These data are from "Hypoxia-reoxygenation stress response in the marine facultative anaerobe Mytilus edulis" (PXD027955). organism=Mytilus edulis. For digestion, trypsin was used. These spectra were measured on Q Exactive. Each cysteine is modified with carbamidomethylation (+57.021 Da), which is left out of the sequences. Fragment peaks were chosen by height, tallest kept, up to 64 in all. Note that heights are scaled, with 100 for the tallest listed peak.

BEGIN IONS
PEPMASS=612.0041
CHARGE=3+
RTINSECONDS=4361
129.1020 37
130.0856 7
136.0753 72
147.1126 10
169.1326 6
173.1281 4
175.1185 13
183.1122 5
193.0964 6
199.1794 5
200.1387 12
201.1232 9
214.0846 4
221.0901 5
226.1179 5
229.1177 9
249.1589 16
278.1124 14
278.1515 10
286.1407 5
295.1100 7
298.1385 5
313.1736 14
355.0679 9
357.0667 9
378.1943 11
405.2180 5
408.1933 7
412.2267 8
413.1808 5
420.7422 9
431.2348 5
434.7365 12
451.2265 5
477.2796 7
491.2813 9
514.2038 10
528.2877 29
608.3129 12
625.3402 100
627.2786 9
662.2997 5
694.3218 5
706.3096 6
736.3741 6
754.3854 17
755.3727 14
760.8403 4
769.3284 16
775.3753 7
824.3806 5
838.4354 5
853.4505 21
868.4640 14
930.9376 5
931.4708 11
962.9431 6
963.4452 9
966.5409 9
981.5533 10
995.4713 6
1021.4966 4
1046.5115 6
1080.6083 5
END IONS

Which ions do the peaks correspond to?
175.1185  y1
431.2348  y3
528.2877  y4
625.3402  y5
313.1736  y5^2+
754.3854  y6
853.4505  y7
966.5409  y8
378.1943  b6^2+
868.4640  b7
434.7365  b7^2+
981.5533  b8
491.2813  b8^2+
1080.6083  b9
608.3129  y5-NH3
736.3741  y6-H2O
201.1232  VE-CO internal
226.1179  PQ internal
229.1177  VE internal
451.2265  PPQQ internal
514.2038  DFHN internal

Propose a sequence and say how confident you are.
* LKDFHNLLVEPPQQR: 98%

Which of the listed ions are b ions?
b6, b7, b8 and b9.